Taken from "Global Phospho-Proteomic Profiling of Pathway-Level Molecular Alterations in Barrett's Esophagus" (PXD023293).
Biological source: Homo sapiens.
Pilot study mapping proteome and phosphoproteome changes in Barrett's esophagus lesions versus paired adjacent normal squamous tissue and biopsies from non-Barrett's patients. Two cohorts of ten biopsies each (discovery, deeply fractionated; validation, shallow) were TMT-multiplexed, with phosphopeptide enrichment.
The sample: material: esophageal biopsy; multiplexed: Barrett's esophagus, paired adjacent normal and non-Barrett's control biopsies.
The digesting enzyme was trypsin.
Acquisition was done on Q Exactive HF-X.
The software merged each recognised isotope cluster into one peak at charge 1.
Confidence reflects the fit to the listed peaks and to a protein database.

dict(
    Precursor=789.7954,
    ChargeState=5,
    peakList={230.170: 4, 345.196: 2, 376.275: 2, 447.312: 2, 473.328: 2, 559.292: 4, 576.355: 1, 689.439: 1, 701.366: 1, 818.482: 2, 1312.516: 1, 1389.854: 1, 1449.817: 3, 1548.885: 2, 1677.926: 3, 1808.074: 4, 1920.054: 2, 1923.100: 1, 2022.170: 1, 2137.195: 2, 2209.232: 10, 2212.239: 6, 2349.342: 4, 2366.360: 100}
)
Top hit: (+229.16)-DAPWTASSSEK(+229.16)APDM(+15.99)SSSEEFPSFGAQVAPK(+229.16) (confidence 55%)
Precursor neutral mass: 3943.941 Da
Marked peaks: tag ion = 230.170; b1 = 345.196; y1 = 376.275; y2 = 473.328